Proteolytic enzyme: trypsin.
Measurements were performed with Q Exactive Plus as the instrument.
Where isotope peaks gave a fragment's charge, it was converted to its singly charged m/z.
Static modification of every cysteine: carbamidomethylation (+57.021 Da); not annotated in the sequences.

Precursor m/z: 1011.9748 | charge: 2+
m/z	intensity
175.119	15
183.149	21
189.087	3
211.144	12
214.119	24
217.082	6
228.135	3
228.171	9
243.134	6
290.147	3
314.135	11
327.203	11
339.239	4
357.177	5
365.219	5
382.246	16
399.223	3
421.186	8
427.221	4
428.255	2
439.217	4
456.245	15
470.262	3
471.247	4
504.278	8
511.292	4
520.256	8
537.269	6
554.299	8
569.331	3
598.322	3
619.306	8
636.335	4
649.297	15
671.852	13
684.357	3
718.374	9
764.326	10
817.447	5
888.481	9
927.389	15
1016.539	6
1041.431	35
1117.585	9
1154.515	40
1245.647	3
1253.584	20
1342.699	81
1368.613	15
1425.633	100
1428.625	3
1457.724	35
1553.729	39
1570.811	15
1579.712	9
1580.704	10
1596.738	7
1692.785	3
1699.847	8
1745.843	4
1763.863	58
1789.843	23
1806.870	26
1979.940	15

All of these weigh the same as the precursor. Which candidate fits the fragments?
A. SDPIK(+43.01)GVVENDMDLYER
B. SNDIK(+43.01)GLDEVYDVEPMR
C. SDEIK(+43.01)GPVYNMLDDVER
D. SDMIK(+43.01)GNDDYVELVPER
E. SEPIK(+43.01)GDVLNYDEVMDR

E
The matched b and y ions number 1 for A, 1 for B, 3 for C, 1 for D and 18 for E.

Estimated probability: 90%
Fragment ions: 175.119 (y1); 183.149 (internal-PI-CO); 189.087 (a2); 211.144 (internal-PI); 217.082 (b2); 228.135 (internal-LN); 290.147 (y2); 314.135 (b3); 327.203 (internal-VLN); 382.246 (internal-PIK(+43.01)); 399.223 (a4); 421.186 (y3); 427.221 (b4); 511.292 (internal-EPIK(+43.01)); 520.256 (y4); 598.322 (b5); 649.297 (y5); 764.326 (y6); 927.389 (y7); 1041.431 (y8); 1154.515 (y9); 1253.584 (y10); 1368.613 (y11); 1425.633 (y12); 1579.712 (y13-NH3); 1580.704 (y13-NH3 M+1); 1596.738 (y13); 1692.785 (y14-NH3); 1789.843 (y15-NH3); 1806.870 (y15)